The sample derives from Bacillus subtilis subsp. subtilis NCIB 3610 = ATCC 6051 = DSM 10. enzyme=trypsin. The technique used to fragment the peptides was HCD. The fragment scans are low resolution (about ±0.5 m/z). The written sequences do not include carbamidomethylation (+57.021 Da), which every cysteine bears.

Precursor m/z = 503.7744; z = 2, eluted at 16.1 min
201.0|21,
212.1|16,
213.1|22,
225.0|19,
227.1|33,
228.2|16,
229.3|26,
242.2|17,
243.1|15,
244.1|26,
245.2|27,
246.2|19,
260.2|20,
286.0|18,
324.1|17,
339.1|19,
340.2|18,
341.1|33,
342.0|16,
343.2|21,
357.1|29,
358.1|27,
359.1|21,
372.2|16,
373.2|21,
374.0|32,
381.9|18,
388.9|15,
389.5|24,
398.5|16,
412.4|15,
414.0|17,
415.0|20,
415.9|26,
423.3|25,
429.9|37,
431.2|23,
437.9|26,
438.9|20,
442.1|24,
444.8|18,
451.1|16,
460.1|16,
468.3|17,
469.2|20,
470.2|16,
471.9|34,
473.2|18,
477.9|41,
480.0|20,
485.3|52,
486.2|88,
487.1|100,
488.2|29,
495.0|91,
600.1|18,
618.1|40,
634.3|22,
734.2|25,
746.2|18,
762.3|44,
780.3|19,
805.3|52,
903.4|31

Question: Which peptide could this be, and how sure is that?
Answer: MEKMNLLK
Estimated probability: 98%

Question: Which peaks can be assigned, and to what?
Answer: y2-H2O 242.2, y2 260.2, b3-NH3 372.2, y3 373.2, y6^2+ or b6^2+ 374.0, y4 487.1, y4 13C 488.2, precursor-H2O^2+ 495.0, y5 618.1, b5 634.3